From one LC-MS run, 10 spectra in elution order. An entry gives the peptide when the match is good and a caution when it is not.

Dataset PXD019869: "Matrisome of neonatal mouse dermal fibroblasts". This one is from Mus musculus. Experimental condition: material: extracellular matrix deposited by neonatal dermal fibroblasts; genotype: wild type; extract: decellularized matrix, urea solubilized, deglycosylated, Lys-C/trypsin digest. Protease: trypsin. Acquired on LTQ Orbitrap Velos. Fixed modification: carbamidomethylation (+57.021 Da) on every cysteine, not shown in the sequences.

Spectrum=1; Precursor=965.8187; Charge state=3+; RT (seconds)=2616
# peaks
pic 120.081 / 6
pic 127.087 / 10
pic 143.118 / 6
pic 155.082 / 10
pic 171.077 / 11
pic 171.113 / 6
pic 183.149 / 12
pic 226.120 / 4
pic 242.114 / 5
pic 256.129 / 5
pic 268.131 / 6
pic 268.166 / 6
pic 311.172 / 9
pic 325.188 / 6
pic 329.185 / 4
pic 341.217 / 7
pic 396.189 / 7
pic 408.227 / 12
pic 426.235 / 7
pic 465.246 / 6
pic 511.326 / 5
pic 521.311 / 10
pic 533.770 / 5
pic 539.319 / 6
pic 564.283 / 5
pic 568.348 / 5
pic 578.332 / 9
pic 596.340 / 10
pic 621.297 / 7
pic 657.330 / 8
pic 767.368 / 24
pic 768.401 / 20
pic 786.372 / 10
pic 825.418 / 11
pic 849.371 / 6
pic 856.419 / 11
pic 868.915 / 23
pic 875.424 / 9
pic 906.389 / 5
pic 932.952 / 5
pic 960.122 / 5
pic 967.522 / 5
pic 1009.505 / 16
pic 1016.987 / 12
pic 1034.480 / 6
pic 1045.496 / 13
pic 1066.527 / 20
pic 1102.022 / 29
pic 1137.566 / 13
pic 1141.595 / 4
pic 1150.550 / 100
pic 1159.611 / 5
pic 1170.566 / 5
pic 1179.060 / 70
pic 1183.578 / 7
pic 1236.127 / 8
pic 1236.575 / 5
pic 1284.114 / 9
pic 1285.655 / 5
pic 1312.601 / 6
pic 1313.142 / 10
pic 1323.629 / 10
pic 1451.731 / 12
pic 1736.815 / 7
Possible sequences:
#1 GLTGPIGPP[Oxidation]GPAGAP[Oxidation]GDKGEAGPSGPP[Oxidation]GPTGAR | fair
Measured neutral mass: 2894.434 Da
Annotation:
127.087	internal GP-CO
143.118	a2
155.082	internal GP
171.077	internal P[Oxidation]G
171.113	b2
226.120	internal GPA
242.114	internal GAP[Oxidation]
256.129	internal TGP
268.131	internal GPP[Oxidation]
268.166	internal GPI
311.172	b4-H2O
325.188	internal GPIG
329.185	b4
396.189	internal P[Oxidation]GPAG
408.227	b5-H2O
426.235	b5
511.326	a6
521.311	b6-H2O
533.770	y12^2
539.319	b6
568.348	a7
578.332	b7-H2O
596.340	b7
768.401	y8
825.418	y9
868.915	y19^2
875.424	y30^3
932.952	y21^2
1009.505	y11
1016.987	y23^2
1045.496	y24^2
1066.527	y12
1102.022	y25^2
1137.566	y13
1141.595	b14-H2O
1150.550	y26^2
1159.611	b14
1179.060	y27^2
1323.629	y15
1451.731	y16
1736.815	y19

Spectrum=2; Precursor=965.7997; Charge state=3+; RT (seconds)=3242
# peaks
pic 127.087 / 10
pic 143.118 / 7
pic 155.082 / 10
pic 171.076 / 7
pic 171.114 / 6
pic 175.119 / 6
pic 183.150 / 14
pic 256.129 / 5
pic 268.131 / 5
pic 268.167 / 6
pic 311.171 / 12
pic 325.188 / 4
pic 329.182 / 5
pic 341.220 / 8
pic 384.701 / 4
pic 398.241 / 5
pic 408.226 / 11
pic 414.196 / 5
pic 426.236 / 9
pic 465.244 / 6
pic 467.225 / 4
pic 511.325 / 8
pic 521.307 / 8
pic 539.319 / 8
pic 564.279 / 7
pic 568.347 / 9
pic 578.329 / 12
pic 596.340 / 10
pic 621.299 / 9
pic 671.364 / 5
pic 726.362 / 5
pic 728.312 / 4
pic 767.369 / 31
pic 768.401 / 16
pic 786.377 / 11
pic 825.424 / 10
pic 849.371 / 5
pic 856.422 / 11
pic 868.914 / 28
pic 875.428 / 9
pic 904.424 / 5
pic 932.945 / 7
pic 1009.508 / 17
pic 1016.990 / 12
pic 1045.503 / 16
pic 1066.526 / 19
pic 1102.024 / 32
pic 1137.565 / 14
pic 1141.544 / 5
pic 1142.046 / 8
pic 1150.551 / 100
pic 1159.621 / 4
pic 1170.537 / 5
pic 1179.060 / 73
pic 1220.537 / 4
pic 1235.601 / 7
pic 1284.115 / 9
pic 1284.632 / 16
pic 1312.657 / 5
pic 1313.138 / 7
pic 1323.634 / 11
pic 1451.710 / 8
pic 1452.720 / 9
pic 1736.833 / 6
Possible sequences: unassigned
Measured neutral mass: 2894.377 Da

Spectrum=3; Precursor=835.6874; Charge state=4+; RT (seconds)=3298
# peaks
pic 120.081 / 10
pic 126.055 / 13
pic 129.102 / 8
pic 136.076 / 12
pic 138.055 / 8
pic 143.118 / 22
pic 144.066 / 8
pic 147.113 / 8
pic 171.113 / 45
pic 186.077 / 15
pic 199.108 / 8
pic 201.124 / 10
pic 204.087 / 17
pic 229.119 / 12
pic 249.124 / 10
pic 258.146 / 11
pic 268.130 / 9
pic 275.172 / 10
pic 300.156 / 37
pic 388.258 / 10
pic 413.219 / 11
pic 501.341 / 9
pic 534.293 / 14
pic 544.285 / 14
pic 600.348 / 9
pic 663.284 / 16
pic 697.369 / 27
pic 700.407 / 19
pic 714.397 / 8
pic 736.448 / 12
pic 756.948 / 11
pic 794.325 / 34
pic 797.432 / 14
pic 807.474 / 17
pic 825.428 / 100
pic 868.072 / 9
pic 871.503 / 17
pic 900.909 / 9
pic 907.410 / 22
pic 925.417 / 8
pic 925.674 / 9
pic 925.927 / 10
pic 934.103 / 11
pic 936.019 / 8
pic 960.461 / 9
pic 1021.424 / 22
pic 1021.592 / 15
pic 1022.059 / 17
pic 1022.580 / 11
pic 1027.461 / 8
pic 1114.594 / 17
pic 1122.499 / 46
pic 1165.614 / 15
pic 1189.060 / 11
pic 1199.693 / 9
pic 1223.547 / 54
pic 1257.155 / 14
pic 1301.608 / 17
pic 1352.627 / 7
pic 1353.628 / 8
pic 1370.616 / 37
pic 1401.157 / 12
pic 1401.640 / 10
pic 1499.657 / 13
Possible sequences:
#1 YRITYQPSTGEGNEQTITVGGRQNSVLLQK selected as M+2 | firm
Measured neutral mass: 3338.720 Da (M+2 peak)
Residues whose order the peaks leave open: Y1-Y5, P7-T9, G10-N13, T18-V19, G20-V26
Annotation:
129.102	y1-H2O
136.076	immonium Y
147.113	y1
258.146	y2-NH3
275.172	y2
388.258	y3
413.219	b6^2
501.341	y4
600.348	y11^2
697.369	b5
700.407	y13^2
756.948	y14^2
797.432	a6
807.474	y15^2
825.428	b6
871.503	y16^2
936.019	y17^2
1114.594	y21^2
1199.693	y11
1257.155	y24^2

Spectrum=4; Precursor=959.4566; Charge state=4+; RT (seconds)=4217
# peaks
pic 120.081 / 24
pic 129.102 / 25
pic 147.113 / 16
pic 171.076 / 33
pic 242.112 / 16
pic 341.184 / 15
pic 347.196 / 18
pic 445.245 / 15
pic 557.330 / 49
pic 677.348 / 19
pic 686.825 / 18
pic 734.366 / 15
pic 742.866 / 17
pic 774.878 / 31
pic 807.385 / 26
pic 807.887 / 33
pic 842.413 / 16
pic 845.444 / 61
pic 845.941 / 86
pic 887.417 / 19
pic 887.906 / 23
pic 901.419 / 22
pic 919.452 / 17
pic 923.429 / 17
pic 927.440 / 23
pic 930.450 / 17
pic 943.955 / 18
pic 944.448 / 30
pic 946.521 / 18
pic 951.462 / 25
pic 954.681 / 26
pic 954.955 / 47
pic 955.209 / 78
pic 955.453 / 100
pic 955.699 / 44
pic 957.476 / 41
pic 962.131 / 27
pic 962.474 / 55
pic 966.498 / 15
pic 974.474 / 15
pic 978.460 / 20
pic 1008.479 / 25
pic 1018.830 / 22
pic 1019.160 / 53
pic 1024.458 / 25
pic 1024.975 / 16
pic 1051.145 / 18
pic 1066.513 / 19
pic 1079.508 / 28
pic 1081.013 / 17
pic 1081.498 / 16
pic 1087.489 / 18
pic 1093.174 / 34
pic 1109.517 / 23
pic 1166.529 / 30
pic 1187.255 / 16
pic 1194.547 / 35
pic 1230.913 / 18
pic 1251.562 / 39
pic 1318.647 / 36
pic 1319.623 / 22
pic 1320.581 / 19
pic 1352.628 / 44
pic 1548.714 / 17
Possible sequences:
#1 WR[Deamidated]RPHETGGYMLECLCLGNGKGEWTCKPIAEK | speculative
#2 WRR[Deamidated]PHETGGYMLECLCLGNGKGEWTCKPIAEK | speculative
The site of the modification is ambiguous.
Measured neutral mass: 3833.797 Da
Annotation, assuming the first:
129.102	y1-H2O
147.113	y1
347.196	y3
557.330	y5
686.825	b11^2
734.366	b12-H2O^2
807.887	b13^2
845.444	y7
887.906	b14^2
944.448	b15^2
946.521	y8
954.955	p-H2O^4
955.209	p-NH3^4
955.453	p-NH3^4 13C
955.699	p-NH3^4 13C2
974.474	y17^2
1024.458	b16^2
1081.013	b17^2
1109.517	b18^2
1166.529	b19^2
1187.255	b30^3
1318.647	y11

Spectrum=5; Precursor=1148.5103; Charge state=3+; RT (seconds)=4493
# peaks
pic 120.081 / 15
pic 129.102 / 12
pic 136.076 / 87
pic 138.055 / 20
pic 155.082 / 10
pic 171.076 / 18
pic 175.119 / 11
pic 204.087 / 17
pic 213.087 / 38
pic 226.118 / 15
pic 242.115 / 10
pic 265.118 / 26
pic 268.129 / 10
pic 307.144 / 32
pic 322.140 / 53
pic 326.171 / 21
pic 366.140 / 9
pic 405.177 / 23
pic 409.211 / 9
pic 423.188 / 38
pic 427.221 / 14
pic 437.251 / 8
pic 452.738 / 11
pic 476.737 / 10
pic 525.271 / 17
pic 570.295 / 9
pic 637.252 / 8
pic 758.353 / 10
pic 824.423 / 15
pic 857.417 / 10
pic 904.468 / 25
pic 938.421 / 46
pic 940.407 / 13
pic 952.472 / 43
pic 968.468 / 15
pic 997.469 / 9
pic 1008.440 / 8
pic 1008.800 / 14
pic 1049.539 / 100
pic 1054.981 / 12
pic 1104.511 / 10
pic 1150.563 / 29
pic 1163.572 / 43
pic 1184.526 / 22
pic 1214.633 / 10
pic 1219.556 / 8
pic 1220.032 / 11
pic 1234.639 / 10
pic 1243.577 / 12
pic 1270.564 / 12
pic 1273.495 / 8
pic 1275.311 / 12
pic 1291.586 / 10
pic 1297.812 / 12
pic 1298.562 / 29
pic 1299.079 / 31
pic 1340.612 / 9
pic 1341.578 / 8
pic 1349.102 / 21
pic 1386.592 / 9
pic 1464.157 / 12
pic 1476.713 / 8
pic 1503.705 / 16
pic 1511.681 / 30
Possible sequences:
#1 FCDVKDETYDLLYQ[Deamidated]QCDAQPGASGSGVYVR selected as M+1 | speculative
#2 FCDVKDETYDLLYQQCDAQ[Deamidated]PGASGSGVYVR selected as M+1 | speculative
Measured neutral mass: 3442.509 Da (M+1 peak)
Annotation, assuming the first:
120.081	immonium F
136.076	immonium Y
175.119	y1
226.118	internal PGA
437.251	y3
476.737	y10^2
525.271	y11^2
637.252	b10^2
824.423	y8
952.472	y10
1049.539	y11
1273.495	b10
1386.592	b11

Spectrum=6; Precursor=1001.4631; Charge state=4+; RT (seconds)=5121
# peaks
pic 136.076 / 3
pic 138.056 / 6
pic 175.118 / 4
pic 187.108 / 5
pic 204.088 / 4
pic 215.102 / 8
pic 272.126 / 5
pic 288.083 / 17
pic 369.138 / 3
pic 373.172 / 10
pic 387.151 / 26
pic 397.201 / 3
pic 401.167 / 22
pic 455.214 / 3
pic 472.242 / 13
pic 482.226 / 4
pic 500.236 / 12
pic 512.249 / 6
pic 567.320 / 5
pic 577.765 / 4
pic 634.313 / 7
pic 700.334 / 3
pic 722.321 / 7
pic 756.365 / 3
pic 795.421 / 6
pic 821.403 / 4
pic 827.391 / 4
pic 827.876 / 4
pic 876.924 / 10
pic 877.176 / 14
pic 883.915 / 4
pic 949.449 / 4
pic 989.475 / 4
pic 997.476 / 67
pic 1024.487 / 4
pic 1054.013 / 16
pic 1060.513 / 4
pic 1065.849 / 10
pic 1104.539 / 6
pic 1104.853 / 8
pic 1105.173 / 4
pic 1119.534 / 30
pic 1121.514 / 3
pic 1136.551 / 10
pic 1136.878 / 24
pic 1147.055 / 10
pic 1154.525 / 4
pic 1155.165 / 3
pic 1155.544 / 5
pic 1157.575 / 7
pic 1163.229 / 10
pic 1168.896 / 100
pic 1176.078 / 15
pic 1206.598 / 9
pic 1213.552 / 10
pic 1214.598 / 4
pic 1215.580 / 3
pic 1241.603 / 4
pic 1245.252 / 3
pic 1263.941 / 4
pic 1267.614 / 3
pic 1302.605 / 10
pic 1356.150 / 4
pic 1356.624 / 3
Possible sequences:
#1 VDGDLP[Oxidation]PDSRLEN[Ammonia-loss]NMLMLPSVRPEDAGTYVCTATNR | speculative
#2 VDGDLPP[Oxidation]DSRLEN[Ammonia-loss]NMLMLPSVRPEDAGTYVCTATNR | speculative
The site of the modification is ambiguous.
Measured neutral mass: 4001.823 Da
Annotation, assuming the first:
136.076	immonium Y
175.118	y1
187.108	a2
215.102	b2
272.126	b3
288.083	internal DGD
369.138	b4-H2O
387.151	b4
401.167	internal DGDL
472.242	a5
482.226	b5-H2O
500.236	b5
722.321	y6
821.403	y7
997.476	y18^2
1054.013	b19^2
1119.534	y20^2
1147.055	b21^2
1176.078	y21^2
1213.552	y11
1241.603	y22^2

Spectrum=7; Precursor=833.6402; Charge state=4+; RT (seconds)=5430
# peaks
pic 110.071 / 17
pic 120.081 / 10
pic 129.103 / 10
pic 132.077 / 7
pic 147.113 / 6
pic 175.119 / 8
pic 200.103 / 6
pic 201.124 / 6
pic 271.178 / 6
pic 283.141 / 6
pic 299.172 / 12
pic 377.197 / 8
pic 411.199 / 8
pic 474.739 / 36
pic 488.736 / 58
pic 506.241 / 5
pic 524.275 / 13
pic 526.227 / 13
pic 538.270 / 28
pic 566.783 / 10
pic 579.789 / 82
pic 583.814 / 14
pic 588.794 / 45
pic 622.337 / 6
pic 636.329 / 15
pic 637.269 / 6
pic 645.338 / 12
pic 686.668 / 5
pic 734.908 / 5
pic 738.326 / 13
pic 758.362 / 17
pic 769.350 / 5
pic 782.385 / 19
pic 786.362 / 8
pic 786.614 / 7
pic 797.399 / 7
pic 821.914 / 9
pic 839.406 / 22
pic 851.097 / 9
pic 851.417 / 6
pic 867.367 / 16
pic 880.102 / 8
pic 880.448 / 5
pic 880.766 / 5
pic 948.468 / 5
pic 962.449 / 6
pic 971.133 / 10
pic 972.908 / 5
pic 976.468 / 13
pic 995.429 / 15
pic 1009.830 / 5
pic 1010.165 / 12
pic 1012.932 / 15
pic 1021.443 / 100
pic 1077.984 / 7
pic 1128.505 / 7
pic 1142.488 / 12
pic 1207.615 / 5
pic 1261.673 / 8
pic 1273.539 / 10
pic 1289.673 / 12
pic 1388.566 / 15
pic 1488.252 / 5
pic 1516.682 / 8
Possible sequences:
#1 YRFLSN[Deamidated]GHVTIPGQQDKDMFQETMEAMR selected as M+1 | good
Measured neutral mass: 3330.532 Da (M+1 peak)
Residues whose order the peaks leave open: Y1-N6, G13-K17, T23-M24, A26-M27
Annotation:
110.071	immonium H
120.081	immonium F
175.119	y1
201.124	internal LS
283.141	internal PGQ
377.197	y3
411.199	b7-H2O^2
488.736	b8^2
506.241	y4
526.227	internal PGQQD
538.270	b9^2
579.789	b10-H2O^2
588.794	b10^2
636.329	b11-H2O^2
645.338	b11^2
686.668	b18^3
738.326	y6
782.385	b6
839.406	b7
867.367	y7
948.468	a8
972.908	y16^2
976.468	b8
995.429	y8
1012.932	y17-NH3^2
1021.443	y17^2
1077.984	y18^2
1128.505	y19^2
1142.488	y9
1261.673	a11
1273.539	y10
1289.673	b11
1388.566	y11

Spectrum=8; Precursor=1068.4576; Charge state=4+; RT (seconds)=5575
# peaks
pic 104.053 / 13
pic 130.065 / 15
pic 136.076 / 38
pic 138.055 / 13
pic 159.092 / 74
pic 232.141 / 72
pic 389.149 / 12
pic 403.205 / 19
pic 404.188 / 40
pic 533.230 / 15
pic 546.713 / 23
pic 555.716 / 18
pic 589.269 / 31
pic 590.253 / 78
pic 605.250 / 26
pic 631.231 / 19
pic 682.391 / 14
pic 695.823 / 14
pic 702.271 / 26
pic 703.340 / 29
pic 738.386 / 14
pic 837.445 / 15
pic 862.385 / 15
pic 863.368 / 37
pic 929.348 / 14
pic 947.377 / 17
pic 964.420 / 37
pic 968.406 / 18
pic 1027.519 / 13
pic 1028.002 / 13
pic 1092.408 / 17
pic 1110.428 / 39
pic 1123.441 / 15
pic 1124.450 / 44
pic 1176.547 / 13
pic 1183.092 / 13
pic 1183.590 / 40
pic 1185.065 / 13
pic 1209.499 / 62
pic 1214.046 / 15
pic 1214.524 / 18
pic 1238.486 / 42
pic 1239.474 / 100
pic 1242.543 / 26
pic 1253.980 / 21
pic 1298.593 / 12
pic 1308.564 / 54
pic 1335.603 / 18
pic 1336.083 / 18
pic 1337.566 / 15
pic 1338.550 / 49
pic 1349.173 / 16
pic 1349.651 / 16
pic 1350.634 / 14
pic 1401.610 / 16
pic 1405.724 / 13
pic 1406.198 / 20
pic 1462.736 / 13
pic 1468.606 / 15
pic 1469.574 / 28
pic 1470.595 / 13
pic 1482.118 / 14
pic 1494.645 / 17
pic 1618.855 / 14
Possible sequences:
#1 CFDHAAGTSYVVGETWEKPYQGWMMVDCTCLGEGN[Deamidated]GR selected as M+1 | fair
#2 CFDHAAGTSYVVGETWEKPYQ[Deamidated]GWMMVDCTCLGEGN[Deamidated]GR | speculative
A deamidated peptide is hard to tell from a heavier isotope of the unmodified one.
Measured neutral mass: 4269.801 Da (M+1 peak)
Annotation, assuming the first:
104.053	immonium M
136.076	immonium Y
159.092	immonium W
232.141	y2
404.188	y4
533.230	y5
546.713	b10-H2O^2
555.716	b10^2
590.253	y6
605.250	b11^2
631.231	b5
702.271	b6
703.340	y7
863.368	y8
929.348	b9-H2O
947.377	b9
964.420	y9
1092.408	b10-H2O
1110.428	b10
1124.450	y10
1209.499	b11
1214.046	b21^2
1239.474	y11
1242.543	b22^2
1308.564	b12
1335.603	b23^2
1338.550	y12
1469.574	y13
1494.645	b14

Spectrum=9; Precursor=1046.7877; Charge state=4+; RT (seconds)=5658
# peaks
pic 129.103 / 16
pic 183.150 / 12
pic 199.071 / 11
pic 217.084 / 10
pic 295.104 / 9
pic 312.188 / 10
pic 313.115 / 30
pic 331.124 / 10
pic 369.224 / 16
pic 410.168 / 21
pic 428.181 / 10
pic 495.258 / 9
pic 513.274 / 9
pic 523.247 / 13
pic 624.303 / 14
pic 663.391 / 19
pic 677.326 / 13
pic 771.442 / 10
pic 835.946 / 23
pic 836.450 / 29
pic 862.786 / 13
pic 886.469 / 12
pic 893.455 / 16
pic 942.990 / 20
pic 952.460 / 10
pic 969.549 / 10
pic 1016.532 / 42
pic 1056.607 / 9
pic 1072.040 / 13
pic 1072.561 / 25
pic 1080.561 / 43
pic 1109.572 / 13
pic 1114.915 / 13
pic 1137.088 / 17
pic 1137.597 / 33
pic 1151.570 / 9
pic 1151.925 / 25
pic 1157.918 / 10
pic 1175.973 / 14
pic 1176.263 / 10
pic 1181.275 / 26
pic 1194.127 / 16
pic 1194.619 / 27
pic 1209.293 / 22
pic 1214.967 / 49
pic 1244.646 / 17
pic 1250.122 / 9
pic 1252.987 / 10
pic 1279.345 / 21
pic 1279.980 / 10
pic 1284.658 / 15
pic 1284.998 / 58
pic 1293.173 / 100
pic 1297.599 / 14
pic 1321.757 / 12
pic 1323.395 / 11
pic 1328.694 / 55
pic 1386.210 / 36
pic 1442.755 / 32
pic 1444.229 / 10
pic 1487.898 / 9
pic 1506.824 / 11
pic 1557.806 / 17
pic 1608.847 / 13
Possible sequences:
#1 ESNPLTAQQTTKLDAPTNLQFVN[Deamidated]ETDRTVLVTWTPPR selected as M+1 | fair
Measured neutral mass: 4183.122 Da (M+1 peak)
Annotation:
199.071	b2-H2O
217.084	b2
313.115	b3-H2O
331.124	b3
369.224	y3
410.168	b4-H2O
428.181	b4
523.247	b5-H2O
624.303	b6-H2O
663.391	y11^2
835.946	y14^2
836.450	y14^2 13C
893.455	y15^2
942.990	y16^2
969.549	y8
1016.532	y17^2
1072.040	y18-NH3^2
1080.561	y18^2
1114.915	y29^3
1137.088	y19^2
1137.597	y19^2 13C
1181.275	y31^3
1194.127	y20^2
1194.619	y20^2 13C
1214.967	y32^3
1244.646	y21^2
1284.658	y22-NH3^2
1284.998	y34^3
1293.173	y22^2
1328.694	y23^2
1386.210	y24^2
1442.755	y25^2

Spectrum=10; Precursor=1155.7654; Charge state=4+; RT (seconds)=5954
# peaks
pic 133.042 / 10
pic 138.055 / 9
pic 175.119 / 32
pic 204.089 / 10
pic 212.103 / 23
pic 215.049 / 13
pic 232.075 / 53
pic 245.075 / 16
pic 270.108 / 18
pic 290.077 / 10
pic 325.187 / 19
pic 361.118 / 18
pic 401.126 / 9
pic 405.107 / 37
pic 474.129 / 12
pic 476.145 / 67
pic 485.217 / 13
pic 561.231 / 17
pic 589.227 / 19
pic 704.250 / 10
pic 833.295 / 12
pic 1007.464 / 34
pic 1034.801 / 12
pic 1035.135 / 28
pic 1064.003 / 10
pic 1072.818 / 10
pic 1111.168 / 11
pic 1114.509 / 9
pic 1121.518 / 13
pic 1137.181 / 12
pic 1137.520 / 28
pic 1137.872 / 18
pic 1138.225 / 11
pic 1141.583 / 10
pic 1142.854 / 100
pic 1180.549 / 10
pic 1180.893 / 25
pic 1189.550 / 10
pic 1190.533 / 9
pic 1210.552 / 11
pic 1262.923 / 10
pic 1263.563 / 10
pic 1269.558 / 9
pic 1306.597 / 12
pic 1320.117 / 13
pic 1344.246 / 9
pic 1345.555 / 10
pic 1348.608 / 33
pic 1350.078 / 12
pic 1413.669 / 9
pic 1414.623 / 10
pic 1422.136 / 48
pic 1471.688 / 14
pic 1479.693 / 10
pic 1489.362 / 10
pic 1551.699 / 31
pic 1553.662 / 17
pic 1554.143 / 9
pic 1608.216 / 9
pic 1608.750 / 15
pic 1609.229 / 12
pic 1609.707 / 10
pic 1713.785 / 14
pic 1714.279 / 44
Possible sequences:
#1 ACEDIDECSLPNICVFGTCHNLPGLFRCECEIGYELDR selected as M+1 | fair
#2 ACEDIDECSLPN[Deamidated]ICVFGTCHNLPGLFRCECEIGYELDR | speculative
A deamidated peptide is hard to tell from a heavier isotope of the unmodified one.
Measured neutral mass: 4619.032 Da (M+1 peak)
Annotation, assuming the first:
133.042	immonium C(cam)
175.119	y1
212.103	internal PN
232.075	b2
245.075	internal ED
325.187	internal LPN
361.118	b3
405.107	internal CED
476.145	b4
485.217	internal PNIC
561.231	a5
589.227	b5
704.250	b6
833.295	b7
1007.464	y16^2
1034.801	y25^3
1035.135	y25^3 13C
1064.003	y17^2
1142.854	y28^3
1180.549	y29^3
1180.893	y29^3 13C
1189.550	y19^2
1262.923	y31^3
1269.558	y20^2
1320.117	y21^2
1344.246	y33^3
1348.608	y22^2
1422.136	y23^2
1471.688	y24^2
1551.699	y25^2
1608.216	y26^2
1713.785	y28^2
1714.279	y28^2 13C